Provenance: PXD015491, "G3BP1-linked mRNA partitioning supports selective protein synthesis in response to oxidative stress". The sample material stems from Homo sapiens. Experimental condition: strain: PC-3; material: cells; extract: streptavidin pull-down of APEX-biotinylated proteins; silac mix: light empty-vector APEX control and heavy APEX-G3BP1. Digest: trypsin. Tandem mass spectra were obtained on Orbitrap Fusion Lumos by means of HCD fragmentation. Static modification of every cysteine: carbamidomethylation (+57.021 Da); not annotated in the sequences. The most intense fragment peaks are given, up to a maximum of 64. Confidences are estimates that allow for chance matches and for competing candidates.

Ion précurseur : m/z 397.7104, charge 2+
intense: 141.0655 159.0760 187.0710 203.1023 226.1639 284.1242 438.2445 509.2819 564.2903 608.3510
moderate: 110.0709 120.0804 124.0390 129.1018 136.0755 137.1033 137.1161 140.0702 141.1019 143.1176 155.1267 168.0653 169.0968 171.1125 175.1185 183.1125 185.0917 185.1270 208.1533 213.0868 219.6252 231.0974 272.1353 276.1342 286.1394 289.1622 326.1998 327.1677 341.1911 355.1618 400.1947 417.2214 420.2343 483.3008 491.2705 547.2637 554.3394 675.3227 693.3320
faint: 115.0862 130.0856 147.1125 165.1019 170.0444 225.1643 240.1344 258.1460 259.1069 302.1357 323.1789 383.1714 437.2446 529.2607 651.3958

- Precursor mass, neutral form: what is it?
  793.406 Da, i.e. (m/z − 1.00728) × 2.

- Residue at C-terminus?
  Lysine, i.e. K.

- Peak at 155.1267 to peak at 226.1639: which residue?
  The step is 71.0372; alanine (A) has residue mass 71.0371 and matches it.

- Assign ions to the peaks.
  137.12 y1-H2O
141.10 int(AP-CO)
143.12 int(VA-CO)
155.13 y1
159.08 a2
169.10 int(AP)
171.11 int(VA)
185.09 int(PD-CO)
187.07 b2
208.15 y2-H2O
213.09 int(PD)
219.63 y4(2+)
226.16 y2
258.15 a3
284.12 int(APD)
286.14 b3
323.18 y3-H2O
341.19 y3
355.16 int(APDA)
420.23 y4-H2O
438.24 y4
491.27 y5-H2O
509.28 y5
608.35 y6

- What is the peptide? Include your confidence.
  1. GEVAPDAK[Label:13C(6)15N(2)] (99%)

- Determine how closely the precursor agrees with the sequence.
  The calculated m/z comes out at 397.7103, for an error of +0.1 ppm.